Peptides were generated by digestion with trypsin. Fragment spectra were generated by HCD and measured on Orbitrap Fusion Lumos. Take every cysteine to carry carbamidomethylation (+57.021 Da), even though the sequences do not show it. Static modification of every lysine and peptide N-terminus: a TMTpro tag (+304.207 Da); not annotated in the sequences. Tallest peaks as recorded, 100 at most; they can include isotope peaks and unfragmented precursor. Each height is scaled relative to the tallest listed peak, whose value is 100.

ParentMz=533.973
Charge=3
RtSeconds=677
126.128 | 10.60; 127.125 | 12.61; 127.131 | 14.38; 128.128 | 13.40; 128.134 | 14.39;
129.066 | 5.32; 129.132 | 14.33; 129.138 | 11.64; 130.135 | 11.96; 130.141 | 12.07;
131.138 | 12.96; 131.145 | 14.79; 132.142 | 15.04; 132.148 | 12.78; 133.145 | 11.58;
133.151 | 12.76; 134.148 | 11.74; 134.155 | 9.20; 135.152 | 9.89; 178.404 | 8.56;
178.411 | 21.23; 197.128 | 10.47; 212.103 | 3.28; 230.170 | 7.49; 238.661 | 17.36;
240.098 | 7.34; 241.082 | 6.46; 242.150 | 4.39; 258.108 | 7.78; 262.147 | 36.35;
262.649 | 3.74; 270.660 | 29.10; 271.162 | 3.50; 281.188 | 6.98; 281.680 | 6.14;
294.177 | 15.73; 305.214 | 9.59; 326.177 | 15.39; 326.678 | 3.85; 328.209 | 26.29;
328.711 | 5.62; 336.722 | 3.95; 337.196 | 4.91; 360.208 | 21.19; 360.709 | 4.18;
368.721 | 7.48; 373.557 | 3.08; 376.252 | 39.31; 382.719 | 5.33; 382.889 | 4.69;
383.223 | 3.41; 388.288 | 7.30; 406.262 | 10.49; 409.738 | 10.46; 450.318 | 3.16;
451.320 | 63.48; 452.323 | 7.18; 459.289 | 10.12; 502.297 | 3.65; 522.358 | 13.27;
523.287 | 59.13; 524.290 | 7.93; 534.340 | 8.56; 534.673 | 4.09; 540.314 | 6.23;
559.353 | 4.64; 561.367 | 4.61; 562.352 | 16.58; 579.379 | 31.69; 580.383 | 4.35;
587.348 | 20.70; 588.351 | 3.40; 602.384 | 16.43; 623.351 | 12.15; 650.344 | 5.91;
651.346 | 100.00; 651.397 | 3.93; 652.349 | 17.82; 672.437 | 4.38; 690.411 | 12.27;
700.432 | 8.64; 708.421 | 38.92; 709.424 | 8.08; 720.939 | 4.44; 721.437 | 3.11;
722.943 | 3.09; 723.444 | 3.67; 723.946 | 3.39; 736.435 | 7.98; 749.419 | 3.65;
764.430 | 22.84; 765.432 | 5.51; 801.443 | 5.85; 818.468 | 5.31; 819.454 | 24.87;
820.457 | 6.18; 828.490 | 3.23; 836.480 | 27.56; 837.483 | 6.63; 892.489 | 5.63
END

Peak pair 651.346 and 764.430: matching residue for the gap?
The gap comes to 113.084. The residue that fits is leucine or isoleucine (L/I), residue mass 113.084.

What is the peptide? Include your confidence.
AM(ox)QIQEQK
Est. probability: 99%

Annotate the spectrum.
451.320 [y1]; 579.379 [y2]; 708.421 [y3]; 836.480 [y4]; 376.252 [b1]; 523.287 [b2]; 651.346 [b3]; 764.430 [b4]; 892.489 [b5]; 561.367 [y2-H2O]; 562.352 [y2-NH3]; 281.680 [y2-NH3++]; 690.411 [y3-H2O]; 818.468 [y4-H2O]; 819.454 [y4-NH3]; 409.738 [y4-H2O++]; 459.289 [b2-CH4SO]; 587.348 [b3-CH4SO]; 700.432 [b4-CH4SO]; 828.490 [b5-CH4SO]; 623.351 [a3]; 736.435 [a4]; 240.098 [int QE-H2O]; 242.150 [int QI]; 258.108 [int QE]; 305.214 [intact tag]; 126.128 [reporter]; 127.125 [reporter]; 127.131 [reporter]; 128.128 [reporter]; 128.134 [reporter]; 129.132 [reporter]; 129.138 [reporter]; 130.135 [reporter]; 130.141 [reporter]; 131.138 [reporter]; 131.145 [reporter]; 132.142 [reporter]; 132.148 [reporter]; 133.145 [reporter]; 133.151 [reporter]; 134.148 [reporter]; 134.155 [reporter]; 135.152 [reporter]; 452.323 [y1 isotope]; 524.290 [b2 isotope]; 580.383 [y2 isotope]; 588.351 [b3-CH4SO isotope]; 652.349 [b3 isotope]; 709.424 [y3 isotope]; 765.432 [b4 isotope]; 820.457 [y4-NH3 isotope]; 837.483 [y4 isotope]